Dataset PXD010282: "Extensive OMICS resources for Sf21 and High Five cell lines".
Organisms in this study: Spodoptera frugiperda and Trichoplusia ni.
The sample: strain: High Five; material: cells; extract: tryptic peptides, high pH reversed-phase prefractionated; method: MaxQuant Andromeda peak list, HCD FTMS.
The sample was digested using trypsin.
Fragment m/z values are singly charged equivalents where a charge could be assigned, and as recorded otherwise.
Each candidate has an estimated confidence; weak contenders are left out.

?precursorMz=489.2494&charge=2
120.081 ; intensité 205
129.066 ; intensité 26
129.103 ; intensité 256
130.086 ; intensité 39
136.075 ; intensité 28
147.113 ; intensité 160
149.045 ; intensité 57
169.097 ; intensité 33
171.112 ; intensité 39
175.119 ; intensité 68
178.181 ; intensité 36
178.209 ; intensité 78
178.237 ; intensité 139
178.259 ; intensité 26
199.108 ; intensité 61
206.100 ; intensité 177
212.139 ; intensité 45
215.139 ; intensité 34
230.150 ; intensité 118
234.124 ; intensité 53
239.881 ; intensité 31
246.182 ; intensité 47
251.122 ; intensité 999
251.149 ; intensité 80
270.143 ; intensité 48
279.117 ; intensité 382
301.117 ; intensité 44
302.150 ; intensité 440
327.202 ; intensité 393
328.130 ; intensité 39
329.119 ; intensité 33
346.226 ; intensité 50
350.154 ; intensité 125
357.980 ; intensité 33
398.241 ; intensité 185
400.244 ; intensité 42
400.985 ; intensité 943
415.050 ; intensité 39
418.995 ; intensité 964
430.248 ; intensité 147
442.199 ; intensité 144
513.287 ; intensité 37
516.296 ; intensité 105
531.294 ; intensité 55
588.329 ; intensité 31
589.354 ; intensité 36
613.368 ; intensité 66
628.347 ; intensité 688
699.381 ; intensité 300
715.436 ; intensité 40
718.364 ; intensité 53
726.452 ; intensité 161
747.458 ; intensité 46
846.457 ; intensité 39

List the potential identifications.
MFAPTKPW
Confidence in the match: firm, 99%
Also possible: none found

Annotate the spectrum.
y2 (302.150); y3 (430.248); y4 (531.294); y5 (628.347); y6 (699.381); y7 (846.457); b2 (279.117); b3 (350.154); y4-H2O (513.287); a2 (251.122); internal PTK (327.202); internal APTK (398.241); imm F (120.081)

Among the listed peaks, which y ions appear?
y2, y3, y4, y5, y6 and y7.

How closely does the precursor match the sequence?
The m/z should be 489.2493 in theory, so the error is +0.2 ppm.

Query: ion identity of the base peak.
Assignment for m/z 251.122: a2, i.e. the first 2 residues (MF), charge 1+, minus CO.